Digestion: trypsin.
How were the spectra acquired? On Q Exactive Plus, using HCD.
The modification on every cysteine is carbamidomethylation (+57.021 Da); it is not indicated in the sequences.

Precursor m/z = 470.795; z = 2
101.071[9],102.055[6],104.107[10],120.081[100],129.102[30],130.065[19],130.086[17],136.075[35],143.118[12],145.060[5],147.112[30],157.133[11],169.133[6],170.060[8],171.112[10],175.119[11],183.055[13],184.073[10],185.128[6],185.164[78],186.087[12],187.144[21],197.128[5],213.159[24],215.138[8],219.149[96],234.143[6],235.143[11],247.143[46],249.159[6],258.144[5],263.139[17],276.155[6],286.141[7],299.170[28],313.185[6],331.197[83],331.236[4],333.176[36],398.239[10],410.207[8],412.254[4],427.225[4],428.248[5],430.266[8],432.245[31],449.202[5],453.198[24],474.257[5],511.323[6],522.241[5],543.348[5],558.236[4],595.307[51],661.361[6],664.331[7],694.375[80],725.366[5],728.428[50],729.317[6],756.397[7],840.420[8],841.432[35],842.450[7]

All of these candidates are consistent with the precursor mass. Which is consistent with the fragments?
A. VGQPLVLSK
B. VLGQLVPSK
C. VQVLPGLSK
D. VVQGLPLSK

Candidate B.

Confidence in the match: 99%
Explained peaks: {"Imm-Q": 101.07, "y1-H2O": 129.10, "y1-NH3": 130.09, "y1": 147.11, "a2": 185.16, "b2": 213.16, "y2": 234.14, "int. LGQ": 299.17, "y3-H2O": 313.19, "y3": 331.20, "b4": 398.24, "y4-H2O": 412.25, "y4": 430.27, "b5": 511.32, "y5": 543.35, "y7": 728.43}